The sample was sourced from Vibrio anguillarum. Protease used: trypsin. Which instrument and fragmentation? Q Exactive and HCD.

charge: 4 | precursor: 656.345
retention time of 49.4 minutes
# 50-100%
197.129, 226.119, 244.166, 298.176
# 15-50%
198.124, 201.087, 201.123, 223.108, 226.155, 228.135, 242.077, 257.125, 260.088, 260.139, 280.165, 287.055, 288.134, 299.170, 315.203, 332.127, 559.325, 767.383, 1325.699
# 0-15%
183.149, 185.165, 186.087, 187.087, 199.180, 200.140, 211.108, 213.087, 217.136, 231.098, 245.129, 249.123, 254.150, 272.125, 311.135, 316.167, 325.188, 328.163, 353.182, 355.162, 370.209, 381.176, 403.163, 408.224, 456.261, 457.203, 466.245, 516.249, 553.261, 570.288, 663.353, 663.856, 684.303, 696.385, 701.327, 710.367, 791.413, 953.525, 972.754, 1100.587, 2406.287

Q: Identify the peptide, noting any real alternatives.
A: LNAAAEMIPVTWPQFGSIHPFAPK
Chance of being right: 99%

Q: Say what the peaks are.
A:
internal NA 186.087
internal PV 197.129
internal PQ-28 198.124
a2 200.140
internal AE 201.087
internal VT 201.123
b2-17 211.108
internal PF-28 217.136
internal PQ 226.119
y2-18 226.155
b2 228.135
y2 244.166
internal PF 245.129
internal NAA 257.125
internal TW-28 260.139
internal AAE 272.125
y5^2 280.165
internal TW 288.134
y3-17 298.176
b3 299.170
y3 315.203
internal PFA 316.167
internal NAAA 328.163
internal AEM 332.127
b4-17 353.182
b4 370.209
internal AAEM 403.163
b6-17 553.261
y5 559.325
b6 570.288
y12^2 663.353
y12^2 13C 663.856
b7-17 684.303
y6 696.385
b7 701.327
y9 953.525
y10 1100.587
y12 1325.699

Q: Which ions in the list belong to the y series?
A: y2, y3, y5, y6, y9, y10 and y12.